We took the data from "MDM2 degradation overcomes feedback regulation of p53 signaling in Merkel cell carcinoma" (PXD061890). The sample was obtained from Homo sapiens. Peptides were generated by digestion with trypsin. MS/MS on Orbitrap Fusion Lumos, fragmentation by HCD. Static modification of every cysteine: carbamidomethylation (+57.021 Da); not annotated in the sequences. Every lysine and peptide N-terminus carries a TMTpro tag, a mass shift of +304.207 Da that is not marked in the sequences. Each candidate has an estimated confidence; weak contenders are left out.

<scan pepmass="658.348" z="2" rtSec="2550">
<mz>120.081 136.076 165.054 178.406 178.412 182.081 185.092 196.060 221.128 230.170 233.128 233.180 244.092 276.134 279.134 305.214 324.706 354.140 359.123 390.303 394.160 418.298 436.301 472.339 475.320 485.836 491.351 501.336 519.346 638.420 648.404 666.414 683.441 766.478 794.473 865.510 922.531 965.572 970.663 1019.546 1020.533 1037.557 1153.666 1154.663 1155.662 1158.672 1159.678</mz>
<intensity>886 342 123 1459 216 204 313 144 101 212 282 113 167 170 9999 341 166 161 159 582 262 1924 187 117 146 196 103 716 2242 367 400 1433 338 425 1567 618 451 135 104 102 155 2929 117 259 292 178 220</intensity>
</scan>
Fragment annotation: 182.08 [y1], 279.13 [y2], 394.16 [y3], 418.30 [b1], 519.35 [b2], 666.41 [b3], 794.47 [b4], 865.51 [b5], 922.53 [b6], 1037.56 [b7], 501.34 [b2-H2O], 648.40 [b3-H2O], 1019.55 [b7-H2O], 1020.53 [b7-NH3], 390.30 [a1], 491.35 [a2], 638.42 [a3], 766.48 [a4], 244.09 [int. AGD], 276.13 [int. FQ], 120.08 [immonium F], 136.08 [immonium Y], 305.21 [cleaved tag]
Suggested sequence: LTFQAGDPY
Conf.: very strong, 99%
Mods: only the fixed ones
Share of listed intensity explained: 82%
Bond coverage: 8 of 8
Protein match: DNA (cytosine-5)-methyltransferase 3A (DNMT3A, Q9Y6K1)
Termini: one end was not made by the enzyme
Stretches of unproven order: none